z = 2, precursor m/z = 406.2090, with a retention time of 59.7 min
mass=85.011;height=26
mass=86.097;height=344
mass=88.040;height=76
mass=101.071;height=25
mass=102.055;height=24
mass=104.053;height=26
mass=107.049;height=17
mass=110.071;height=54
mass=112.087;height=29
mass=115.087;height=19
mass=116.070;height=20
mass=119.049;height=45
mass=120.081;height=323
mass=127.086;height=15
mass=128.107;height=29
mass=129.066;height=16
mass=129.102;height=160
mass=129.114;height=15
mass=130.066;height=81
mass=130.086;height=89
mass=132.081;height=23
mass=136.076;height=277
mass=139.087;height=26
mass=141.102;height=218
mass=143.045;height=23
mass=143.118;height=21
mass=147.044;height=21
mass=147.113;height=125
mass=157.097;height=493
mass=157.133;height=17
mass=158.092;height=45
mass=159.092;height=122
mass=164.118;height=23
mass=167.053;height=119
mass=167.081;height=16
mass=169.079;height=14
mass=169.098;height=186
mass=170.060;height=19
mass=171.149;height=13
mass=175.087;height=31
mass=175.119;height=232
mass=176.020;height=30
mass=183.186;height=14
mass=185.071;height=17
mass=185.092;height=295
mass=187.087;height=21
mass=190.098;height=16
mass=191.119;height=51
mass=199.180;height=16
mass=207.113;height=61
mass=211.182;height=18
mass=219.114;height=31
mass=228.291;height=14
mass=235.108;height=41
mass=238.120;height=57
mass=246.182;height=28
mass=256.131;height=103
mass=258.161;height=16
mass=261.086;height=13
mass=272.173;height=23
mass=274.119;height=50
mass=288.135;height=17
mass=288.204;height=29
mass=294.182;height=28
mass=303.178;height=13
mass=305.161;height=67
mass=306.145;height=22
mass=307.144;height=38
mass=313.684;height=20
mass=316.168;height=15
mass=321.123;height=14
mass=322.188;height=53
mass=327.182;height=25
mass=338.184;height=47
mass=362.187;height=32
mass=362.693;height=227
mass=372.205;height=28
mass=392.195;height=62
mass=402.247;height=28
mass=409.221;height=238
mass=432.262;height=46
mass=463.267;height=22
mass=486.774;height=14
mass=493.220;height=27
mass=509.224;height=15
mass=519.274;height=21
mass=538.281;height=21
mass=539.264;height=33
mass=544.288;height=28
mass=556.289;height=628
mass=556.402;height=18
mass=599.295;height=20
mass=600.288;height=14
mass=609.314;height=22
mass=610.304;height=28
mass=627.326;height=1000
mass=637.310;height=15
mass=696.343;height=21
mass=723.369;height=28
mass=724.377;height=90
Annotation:
175.119,y1 +R
322.188,y2 +F
409.221,y3 +S
556.289,y4 +F
627.326,y5 +A
724.377,y6 +P
362.693,y6 2+
185.092,b2 +SP
256.131,b3 +A
158.092,y1-NH3
305.161,y2-NH3
392.195,y3-NH3
538.281,y4-H2O
539.264,y4-NH3
609.314,y5-H2O
610.304,y5-NH3
167.081,b2-H2O
238.120,b3-H2O
157.097,a2
141.102,internal-PA-CO
169.098,internal-PA
191.119,internal-AF-CO
207.113,internal-FS-CO
219.114,internal-AF
235.108,internal-FS
288.135,internal-AFS-H2O
306.145,internal-AFS
316.168,internal-PAF
112.087,immonium R-NH3
120.081,immonium F
129.114,immonium R
Rank 1: SPAFSFR
Reliability: near certain, 99%
Alternatives: none in contention
Molecular formula: C38H54N10O10; Mass error: +1.2 ppm; Matched intensity: 63%

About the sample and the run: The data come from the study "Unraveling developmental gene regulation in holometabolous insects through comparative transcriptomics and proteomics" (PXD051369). Sample from Bombyx mori. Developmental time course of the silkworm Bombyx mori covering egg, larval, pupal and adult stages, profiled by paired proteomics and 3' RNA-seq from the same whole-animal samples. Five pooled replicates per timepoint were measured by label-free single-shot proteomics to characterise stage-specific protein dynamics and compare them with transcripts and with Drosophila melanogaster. Experimental condition: material: whole animal; time: pupa, day 3 post-pupation; stage: pupa. Digestion protease: trypsin. Which instrument and fragmentation? Orbitrap Exploris 480 and HCD.